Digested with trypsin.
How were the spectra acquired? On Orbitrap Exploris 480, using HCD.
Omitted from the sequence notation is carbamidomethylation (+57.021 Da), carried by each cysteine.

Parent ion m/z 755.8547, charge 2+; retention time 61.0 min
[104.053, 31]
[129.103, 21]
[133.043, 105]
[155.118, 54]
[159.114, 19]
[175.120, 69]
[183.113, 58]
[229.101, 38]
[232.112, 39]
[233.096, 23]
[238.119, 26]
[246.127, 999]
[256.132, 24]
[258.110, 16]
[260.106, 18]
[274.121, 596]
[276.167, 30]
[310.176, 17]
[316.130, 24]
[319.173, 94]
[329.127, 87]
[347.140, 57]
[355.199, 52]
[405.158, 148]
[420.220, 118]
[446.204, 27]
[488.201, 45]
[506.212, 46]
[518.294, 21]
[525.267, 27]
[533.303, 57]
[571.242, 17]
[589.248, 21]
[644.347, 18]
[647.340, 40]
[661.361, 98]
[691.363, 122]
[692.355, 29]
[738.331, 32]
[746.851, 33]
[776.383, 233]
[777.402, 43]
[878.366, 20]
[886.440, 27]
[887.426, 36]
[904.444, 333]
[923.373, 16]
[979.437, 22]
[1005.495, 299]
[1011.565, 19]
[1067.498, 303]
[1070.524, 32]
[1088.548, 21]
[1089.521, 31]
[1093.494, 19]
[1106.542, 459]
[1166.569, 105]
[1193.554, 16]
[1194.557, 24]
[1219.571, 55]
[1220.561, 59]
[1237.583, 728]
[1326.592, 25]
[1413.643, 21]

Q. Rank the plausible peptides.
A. CIMTTQDQLTGSR (prob. 0.99)

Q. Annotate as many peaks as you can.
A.
m/z 104.053: Imm-M
m/z 133.043: a1
m/z 175.120: y1
m/z 233.096: MT internal
m/z 246.127: a2
m/z 274.121: b2
m/z 319.173: y3
m/z 405.158: b3
m/z 420.220: y4
m/z 488.201: b4-H2O
m/z 506.212: b4
m/z 533.303: y5
m/z 589.248: b5-H2O
m/z 661.361: y6
m/z 746.851: precursor-H2O²⁺
m/z 776.383: y7
m/z 886.440: y8-H2O
m/z 887.426: y8-NH3
m/z 904.444: y8
m/z 1005.495: y9
m/z 1089.521: y10-NH3
m/z 1106.542: y10
m/z 1219.571: y11-H2O
m/z 1220.561: y11-NH3
m/z 1237.583: y11
Likely co-fragmented peptide: VSCVYQEEIETR (2+), giving y2 276.167, b3 347.140, b4 446.204, y4 518.294, y5 647.340, y8 1067.498, y9 1166.569, y10 1326.592